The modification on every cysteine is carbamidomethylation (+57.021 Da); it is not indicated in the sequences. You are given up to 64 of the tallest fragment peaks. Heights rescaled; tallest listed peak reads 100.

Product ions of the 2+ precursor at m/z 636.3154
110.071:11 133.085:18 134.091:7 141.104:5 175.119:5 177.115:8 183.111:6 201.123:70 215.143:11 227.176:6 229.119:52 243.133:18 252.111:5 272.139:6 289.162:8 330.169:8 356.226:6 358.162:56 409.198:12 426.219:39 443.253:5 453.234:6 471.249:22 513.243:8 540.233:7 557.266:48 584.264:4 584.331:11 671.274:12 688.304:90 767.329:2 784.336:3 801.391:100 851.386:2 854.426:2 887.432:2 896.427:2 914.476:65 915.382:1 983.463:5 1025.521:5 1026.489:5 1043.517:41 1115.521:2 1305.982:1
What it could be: {"DLELLMMHNR": "99%"}
Formula: C53H90N16O16S2 | Precursor mass error: +0.0 ppm | Explained intensity: 89% | Residues the ladder does not order: D1-L2
Annotation:
110.071 11 immonium H
133.085 18 n/a
134.091 7 n/a
141.104 5 n/a
175.119 5 y1
177.115 8 n/a
183.111 6 n/a
201.123 70 a2
215.143 11 n/a
227.176 6 int(LL)
229.119 52 b2
243.133 18 int(LE)
252.111 5 int(HN)
272.139 6 y2-NH3
289.162 8 y2
330.169 8 a3
356.226 6 n/a
358.162 56 b3
409.198 12 y3-NH3
426.219 39 y3
443.253 5 a4
453.234 6 b4-H2O
471.249 22 b4
513.243 8 n/a
540.233 7 y4-NH3
557.266 48 y4
584.264 4 n/a
584.331 11 b5
671.274 12 y5-NH3
688.304 90 y5
767.329 2 n/a
784.336 3 n/a
801.391 100 y6
851.386 2 n/a
854.426 2 n/a
887.432 2 n/a
896.427 2 n/a
914.476 65 y7
915.382 1 n/a
983.463 5 b8
1025.521 5 y8-H2O
1026.489 5 y8-NH3
1043.517 41 y8
1115.521 2 n/a
1305.982 1 n/a

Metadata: The sample analysed here came from Cicer arietinum. Conditions of this sample: material: seed; extract: TiO2 phosphopeptide enrichment. Digested with trypsin. Which instrument? TripleTOF 6600.